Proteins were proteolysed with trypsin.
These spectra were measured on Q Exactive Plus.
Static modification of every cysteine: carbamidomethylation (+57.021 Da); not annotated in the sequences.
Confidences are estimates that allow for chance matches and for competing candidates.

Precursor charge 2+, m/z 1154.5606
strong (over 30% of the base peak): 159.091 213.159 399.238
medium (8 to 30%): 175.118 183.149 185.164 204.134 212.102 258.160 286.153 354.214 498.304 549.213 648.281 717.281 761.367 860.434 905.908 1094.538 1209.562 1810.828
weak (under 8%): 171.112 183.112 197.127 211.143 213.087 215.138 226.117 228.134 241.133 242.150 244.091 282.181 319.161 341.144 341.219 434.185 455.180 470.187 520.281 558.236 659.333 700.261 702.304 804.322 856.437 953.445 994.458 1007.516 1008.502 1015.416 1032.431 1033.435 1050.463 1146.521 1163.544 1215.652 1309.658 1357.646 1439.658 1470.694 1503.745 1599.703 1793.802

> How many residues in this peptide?
20 residues.

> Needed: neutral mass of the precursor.
2307.107 Da, calculated as (m/z − 1.00728) × 2.

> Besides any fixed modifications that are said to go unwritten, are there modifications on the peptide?
None.

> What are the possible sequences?
LVWVPNENFDSFVLVDDDGK
Chance of being right: 0.99

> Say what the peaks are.
159.091 is imm. W; 399.238 is b(3); 213.159 is b(2); 1810.828 is y(16); 761.367 is y(7); 549.213 is y(5); 258.160 is internal VW-CO; 212.102 is internal PN; 648.281 is y(6); 185.164 is a(2); 498.304 is b(4); 204.134 is y(2); 860.434 is y(8); 286.153 is internal VW; 905.908 is y(16) 2+; 1209.562 is y(11); 1094.538 is y(10); 717.281 is internal PNENFD; 341.144 is internal PNE; 434.185 is y(4); 197.127 is internal VP; 1793.802 is y(16)-NH3; 319.161 is y(3); 1599.703 is y(14); 244.091 is internal NE

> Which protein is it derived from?
Uncharacterized protein (PHATRDRAFT_35224, B7FXX0), residues 205 to 224.

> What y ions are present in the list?
y2, y3, y4, y5, y6, y7, y8, y10, y11, y14 and y16.